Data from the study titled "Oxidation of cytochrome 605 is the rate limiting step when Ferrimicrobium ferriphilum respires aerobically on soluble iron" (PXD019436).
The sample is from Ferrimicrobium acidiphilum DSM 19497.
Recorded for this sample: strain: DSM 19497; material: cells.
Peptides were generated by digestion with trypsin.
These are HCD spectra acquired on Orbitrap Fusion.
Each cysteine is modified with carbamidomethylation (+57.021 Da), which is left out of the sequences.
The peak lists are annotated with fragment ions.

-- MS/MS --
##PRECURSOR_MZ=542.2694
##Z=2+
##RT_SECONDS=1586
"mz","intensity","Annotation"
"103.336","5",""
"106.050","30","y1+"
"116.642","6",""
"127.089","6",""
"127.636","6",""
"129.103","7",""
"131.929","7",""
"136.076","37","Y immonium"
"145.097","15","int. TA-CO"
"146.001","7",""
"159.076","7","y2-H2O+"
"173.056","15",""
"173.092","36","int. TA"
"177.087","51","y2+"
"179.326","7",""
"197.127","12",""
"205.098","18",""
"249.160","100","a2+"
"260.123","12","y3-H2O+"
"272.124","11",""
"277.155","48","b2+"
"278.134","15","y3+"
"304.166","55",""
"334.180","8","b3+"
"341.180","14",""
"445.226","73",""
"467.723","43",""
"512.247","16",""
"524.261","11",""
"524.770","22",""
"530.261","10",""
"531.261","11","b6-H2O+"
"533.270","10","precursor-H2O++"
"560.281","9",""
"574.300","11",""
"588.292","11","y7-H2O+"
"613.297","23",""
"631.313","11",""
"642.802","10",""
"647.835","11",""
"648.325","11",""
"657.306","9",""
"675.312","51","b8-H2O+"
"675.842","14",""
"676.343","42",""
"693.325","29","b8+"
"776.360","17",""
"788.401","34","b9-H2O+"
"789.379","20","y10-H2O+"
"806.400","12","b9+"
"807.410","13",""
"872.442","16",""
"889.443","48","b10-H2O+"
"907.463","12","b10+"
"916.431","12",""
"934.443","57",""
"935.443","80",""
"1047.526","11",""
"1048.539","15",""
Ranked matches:
1) LYGGSAGSITAS (confidence 99%)
Chemical formula: C46H74N12O18
Monoisotopic mass: 1082.5244 Da
Error: -0.1 ppm
Intensity explained: 45%
Backbone bonds with an ion: 6 of 11
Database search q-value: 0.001
Species: Ferrimicrobium acidiphilum
Precursor neutral mass: 1082.524 Da
Specificity: one end was not made by the enzyme
Stretches of unproven order: L1-Y2, G4-S8